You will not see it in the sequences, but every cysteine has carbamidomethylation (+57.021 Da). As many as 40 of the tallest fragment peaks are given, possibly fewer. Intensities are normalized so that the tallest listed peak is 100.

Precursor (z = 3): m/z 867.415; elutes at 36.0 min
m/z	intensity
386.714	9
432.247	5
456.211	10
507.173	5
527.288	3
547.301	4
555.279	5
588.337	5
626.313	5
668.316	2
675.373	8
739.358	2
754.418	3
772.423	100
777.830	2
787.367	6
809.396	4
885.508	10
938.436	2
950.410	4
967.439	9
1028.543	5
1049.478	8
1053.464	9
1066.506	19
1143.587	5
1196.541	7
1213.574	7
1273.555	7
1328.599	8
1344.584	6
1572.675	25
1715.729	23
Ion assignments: y4 at 432.247; y6 +GV at 588.337; y7 +S at 675.373; y8 +P at 772.423; y8(2+) at 386.714; y9 +I at 885.508; y11 +DE(me) at 1143.587; b9 at 967.439; b10 +V at 1066.506; b11 +F at 1213.574; b12 +D at 1328.599; b14 +ED at 1572.675; b15 +E(me) at 1715.729; y8-H2O at 754.418; b9-NH3 at 950.410; b10-NH3 at 1049.478; b11-NH3 at 1196.541; b14-H2O(2+) at 777.830; internal-PSGVD at 456.211; internal-FDED at 507.173; internal-PHNVV at 547.301; internal-PSGVDV at 555.279
Candidate peptides: {"NNAGYPHNVVFDEDE(me)IPSGVDVAK": 0.35, "NNAGYPHNVVFDED(me)EIPSGVDVAK": 0.05}
Neutral mass: 2599.223 Da

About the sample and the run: Organism: Arabidopsis thaliana. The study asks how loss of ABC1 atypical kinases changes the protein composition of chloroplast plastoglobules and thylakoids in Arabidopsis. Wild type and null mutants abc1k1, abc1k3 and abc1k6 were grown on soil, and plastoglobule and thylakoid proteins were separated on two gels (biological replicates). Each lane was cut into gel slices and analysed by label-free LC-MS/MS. Conditions of this sample: strain: Col-0; time: 2.5 weeks growth; medium: soil, 16 hour photoperiod. Protein digestion was performed with trypsin. The instrument in this experiment was Q Exactive.